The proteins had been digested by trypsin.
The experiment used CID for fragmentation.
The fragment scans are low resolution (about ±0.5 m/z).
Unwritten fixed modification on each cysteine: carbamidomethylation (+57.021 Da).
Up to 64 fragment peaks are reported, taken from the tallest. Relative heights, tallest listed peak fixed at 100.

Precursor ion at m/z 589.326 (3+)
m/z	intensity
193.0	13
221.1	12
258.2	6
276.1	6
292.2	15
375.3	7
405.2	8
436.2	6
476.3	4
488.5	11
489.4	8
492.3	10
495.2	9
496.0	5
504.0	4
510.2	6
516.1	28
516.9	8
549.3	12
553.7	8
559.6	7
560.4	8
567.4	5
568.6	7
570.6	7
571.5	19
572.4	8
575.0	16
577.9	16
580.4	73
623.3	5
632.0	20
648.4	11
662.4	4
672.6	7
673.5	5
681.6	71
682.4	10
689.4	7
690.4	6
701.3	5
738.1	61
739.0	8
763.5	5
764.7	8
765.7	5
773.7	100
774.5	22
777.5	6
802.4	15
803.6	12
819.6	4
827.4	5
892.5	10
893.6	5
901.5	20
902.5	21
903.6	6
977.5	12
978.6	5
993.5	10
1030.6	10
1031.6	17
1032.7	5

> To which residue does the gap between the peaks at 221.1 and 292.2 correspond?
The interval measures 71.1 and matches alanine (A), residue mass 71.0.

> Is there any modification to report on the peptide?
No modification to report.

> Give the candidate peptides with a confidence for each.
GYAIVNKKDEVITSTK
Probability: 99%
Alternative assignments: none close

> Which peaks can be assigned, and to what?
y14^2+ (773.7), y12^2+ (681.6), y13^2+ (738.1), y14^3+ (516.1), y11^2+ (632.0), y10^2+ (575.0), b3 (292.2), a2 (193.0), y5 (549.3), b2 (221.1), y6 (648.4), y13^3+ (492.3), y8 (892.5), b9^2+ (495.2), b4 (405.2), y4 (436.2), y7 (777.5), y8 isotope (893.6)

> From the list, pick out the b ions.
b2, b3, b4 and b9.